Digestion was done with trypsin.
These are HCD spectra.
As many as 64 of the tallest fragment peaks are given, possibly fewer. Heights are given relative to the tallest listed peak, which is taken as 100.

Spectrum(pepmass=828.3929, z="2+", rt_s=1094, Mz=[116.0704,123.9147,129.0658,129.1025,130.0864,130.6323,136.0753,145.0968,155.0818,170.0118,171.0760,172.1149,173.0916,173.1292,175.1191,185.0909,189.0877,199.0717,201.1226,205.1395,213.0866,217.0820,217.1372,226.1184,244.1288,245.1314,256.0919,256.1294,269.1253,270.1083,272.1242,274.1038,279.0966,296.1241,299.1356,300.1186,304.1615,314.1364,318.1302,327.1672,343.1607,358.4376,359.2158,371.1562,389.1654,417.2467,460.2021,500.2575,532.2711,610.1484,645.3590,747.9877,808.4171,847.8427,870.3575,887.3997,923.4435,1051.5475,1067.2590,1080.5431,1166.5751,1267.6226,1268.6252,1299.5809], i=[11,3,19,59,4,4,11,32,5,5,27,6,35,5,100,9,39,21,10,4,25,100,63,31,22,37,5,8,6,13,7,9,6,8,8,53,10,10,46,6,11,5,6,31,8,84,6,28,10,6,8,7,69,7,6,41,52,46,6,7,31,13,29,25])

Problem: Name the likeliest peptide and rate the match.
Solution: {"TDTATDKDYLDIER": 0.99}

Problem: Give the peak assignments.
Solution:
| m/z | ion |
|---|---|
| 175.1191 | y1 |
| 304.1615 | y2 |
| 417.2467 | y3 |
| 532.2711 | y4 |
| 645.3590 | y5 |
| 808.4171 | y6 |
| 923.4435 | y7 |
| 1051.5475 | y8 |
| 1166.5751 | y9 |
| 1267.6226 | y10 |
| 217.0820 | b2 |
| 318.1302 | b3 |
| 389.1654 | b4 |
| 199.0717 | b2-H2O |
| 300.1186 | b3-H2O |
| 371.1562 | b4-H2O |
| 189.0877 | a2 |
| 145.0968 | int. TA-CO |
| 155.0818 | int. TA-H2O |
| 173.0916 | int. TA |
| 244.1288 | int. DK |
| 279.0966 | int. DY |
| 460.2021 | int. TDKD |
| 136.0753 | immonium Y |

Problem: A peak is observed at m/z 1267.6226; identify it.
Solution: The ion y10 gives the peak at m/z 1267.6226; it corresponds to the last 10 residues (TDKDYLDIER), charge 1+.

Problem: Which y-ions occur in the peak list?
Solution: y1, y2, y3, y4, y5, y6, y7, y8, y9 and y10.

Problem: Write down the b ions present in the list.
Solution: b2, b3 and b4.